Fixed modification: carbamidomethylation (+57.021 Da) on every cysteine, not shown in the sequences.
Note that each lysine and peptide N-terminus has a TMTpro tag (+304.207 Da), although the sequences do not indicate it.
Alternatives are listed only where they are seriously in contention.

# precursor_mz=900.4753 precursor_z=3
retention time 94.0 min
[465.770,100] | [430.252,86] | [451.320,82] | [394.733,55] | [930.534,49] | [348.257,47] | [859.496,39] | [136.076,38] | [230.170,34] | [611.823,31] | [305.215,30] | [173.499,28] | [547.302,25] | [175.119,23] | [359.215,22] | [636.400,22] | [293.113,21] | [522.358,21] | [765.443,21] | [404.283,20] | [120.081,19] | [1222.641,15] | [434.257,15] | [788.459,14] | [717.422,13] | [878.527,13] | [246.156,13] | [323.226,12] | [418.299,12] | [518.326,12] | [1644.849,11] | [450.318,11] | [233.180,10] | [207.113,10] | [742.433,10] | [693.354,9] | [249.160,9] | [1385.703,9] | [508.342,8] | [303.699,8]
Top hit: VNAQAAAYEYMAAYIENAK (99%)
Modifications: only the fixed ones; Theoretical neutral mass: 2698.3922 Da; Cleavages seen: 13 of 18; Protein match: COP9 signalosome complex subunit 5 (Cops5, F7EUU4); Location: 162-180; Taxon: Rattus norvegicus; Residues whose order the peaks leave open: A3-Q4, Y8-E9, M11-Y14
Fragment ions: 136.076: imm Y | 305.215: whole tag | 404.283: b1 | 451.320: y1 | 518.326: b2 | 522.358: y2 | 636.400: y3 | 717.422: b4 | 765.443: y4 | 788.459: b5 | 859.496: b6 | 878.527: y5 | 930.534: b7 | 1222.641: b9 | 1385.703: b10

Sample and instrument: Organism(s): Rattus norvegicus. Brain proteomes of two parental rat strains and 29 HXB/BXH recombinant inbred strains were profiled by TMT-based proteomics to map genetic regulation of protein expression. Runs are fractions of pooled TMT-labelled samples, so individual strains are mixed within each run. Protease used: trypsin. Mass spectrometer: Orbitrap Fusion. Fragmentation method: HCD.